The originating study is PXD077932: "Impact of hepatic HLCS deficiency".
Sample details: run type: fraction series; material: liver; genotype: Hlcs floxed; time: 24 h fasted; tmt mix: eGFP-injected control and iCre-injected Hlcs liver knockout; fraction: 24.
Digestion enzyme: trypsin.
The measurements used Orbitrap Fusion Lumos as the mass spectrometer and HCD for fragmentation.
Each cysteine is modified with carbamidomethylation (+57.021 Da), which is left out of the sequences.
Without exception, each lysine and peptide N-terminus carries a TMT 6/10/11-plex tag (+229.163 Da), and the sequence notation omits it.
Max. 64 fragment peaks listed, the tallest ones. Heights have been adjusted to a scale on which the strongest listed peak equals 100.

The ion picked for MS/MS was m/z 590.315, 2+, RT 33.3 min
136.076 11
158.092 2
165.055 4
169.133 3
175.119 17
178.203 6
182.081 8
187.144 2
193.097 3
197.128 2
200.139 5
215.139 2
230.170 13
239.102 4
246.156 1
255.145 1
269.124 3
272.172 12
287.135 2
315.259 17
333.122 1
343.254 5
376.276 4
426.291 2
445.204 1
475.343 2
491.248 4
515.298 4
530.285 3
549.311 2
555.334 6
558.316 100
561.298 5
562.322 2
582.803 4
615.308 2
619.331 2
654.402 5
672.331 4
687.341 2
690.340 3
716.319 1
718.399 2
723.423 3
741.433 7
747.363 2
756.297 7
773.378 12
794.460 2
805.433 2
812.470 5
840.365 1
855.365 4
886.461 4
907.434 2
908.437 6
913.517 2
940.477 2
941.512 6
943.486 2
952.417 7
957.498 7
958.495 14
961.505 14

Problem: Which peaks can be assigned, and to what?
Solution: 175.12 y1; 561.30 y5; 690.34 y6; 343.25 b1; 619.33 b3; 718.40 b4; 805.43 b5; 158.09 y1-NH3; 287.14 y2-NH3; 445.20 y4-NH3; 672.33 y6-H2O; 773.38 y7-CH4SO; 426.29 b2-CH4SO; 555.33 b3-CH4SO; 654.40 b4-CH4SO; 741.43 b5-CH4SO; 812.47 b6-CH4SO; 941.51 b7-CH4SO; 315.26 a1; 558.32 p-CH4SO^2; 230.17 whole tag

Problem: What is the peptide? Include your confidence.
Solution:
#1 IM(ox)EVSAER [near certain, 99%]

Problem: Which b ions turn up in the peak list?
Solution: b1, b3, b4 and b5.

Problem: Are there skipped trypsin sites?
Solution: None were missed.

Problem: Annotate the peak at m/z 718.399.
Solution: Assignment for m/z 718.399: b4, i.e. the first 4 residues (IMEV), charge 1+.